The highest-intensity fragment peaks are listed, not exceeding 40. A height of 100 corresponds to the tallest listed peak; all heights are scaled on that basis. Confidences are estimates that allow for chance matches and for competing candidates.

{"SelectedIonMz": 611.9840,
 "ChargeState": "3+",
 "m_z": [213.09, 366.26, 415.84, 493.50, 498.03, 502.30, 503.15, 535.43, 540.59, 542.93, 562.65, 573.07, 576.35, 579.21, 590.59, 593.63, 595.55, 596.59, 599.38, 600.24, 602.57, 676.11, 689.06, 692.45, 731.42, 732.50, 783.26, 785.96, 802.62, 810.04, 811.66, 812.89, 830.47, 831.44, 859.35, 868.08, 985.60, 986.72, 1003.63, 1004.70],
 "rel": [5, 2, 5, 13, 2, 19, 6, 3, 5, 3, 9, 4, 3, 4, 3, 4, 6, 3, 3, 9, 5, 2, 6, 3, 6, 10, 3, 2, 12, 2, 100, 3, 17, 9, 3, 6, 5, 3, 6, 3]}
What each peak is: nothing assigned
Shortlist: none found
Measured neutral mass: 1832.930 Da

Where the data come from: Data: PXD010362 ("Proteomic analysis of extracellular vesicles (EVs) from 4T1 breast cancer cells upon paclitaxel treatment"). The sample was sourced from Mus musculus. Sample conditions: strain: 4T1; material: extracellular vesicles; treatment: vehicle (cremophor); time: 72 h; medium: EV-depleted medium with 5% FBS. Recorded on LTQ Orbitrap Elite. Fragment tolerance: 0.5 m/z.